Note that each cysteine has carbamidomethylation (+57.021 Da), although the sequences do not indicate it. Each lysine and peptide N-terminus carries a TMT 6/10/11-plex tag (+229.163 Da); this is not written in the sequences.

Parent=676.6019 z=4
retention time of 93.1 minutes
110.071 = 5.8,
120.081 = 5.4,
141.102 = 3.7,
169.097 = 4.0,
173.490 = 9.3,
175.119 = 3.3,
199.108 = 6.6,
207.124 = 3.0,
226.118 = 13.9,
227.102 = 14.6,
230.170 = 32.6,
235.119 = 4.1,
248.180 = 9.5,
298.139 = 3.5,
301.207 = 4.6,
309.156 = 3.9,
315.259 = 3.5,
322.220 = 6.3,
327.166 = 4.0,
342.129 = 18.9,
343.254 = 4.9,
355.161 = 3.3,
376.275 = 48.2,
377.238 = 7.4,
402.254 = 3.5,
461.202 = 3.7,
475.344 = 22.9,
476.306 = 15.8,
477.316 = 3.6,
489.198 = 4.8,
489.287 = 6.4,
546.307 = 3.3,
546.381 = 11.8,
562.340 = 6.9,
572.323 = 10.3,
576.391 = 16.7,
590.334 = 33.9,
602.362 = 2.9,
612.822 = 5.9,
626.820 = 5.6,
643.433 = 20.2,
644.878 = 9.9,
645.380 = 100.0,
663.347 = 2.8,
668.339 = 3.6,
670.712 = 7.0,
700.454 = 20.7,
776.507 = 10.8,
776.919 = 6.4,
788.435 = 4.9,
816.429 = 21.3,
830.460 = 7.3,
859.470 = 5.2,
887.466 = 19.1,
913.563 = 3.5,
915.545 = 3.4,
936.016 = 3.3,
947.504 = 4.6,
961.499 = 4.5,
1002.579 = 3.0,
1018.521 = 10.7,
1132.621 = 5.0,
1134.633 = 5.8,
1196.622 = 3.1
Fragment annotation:
376.275: y1
475.344: y2
546.381: y3
643.433: y4
322.220: y4++
700.454: y5
915.545: y7
1002.579: y8
301.207: b1
402.254: b2
489.287: b3
590.334: b4
816.429: b6
887.466: b7
572.323: b4-H2O
562.340: a4
788.435: a6
859.470: a7
226.118: int(GPA)
298.139: int(PEA)
309.156: int(PQT-H2O)
327.166: int(PQT)
342.129: int(PED)
489.198: int(PEDF)
120.081: Imm-F
230.170: cleaved tag
Potential peptides:
* ATSTPEAPEDFPQTSSQGPAVK (confidence 99%)
Chemical formula: C112[13C]8H189N27[15N]2O41; Precursor error: -0.7 ppm; Observed mass: 2702.378 Da; Residues the ladder does not order: P5-E6, P8-T14, S16-Q17
Apparently also in the isolation window: FVPQEMGPHTVTVK, charge 3, m/z 676.72; its peaks: b2 476.306, y3 576.391, y5 776.507, b5 830.460, y6 913.563, b6 961.499, b7 1018.521

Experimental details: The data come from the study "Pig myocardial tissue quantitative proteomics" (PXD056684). Sample organism: Sus scrofa domesticus. The sample: strain: Large White; material: myocardial tissue. Digestion: trypsin. MS/MS on Orbitrap Fusion, fragmentation by HCD.